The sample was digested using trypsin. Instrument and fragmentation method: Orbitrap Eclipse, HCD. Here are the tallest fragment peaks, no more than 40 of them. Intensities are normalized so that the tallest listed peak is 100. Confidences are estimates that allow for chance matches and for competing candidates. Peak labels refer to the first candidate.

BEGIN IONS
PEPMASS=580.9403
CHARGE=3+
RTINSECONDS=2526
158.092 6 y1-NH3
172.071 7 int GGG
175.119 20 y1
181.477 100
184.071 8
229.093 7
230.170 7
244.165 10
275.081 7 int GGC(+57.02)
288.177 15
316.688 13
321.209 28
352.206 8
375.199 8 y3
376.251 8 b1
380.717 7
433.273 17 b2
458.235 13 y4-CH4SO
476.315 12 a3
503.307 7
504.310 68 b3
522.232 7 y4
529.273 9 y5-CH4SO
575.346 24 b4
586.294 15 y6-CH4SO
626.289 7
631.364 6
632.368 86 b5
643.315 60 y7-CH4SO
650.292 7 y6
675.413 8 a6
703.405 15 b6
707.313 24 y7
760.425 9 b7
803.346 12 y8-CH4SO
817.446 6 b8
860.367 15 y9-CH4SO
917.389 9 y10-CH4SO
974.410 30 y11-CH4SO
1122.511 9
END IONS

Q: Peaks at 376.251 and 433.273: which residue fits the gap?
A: The residue matching the gap of 57.022 is glycine (G), residue mass 57.021.

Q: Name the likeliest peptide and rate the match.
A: (+304.21)-AGAAGAGGGC(+57.02)GGAM(+15.99)AER - very high, 99%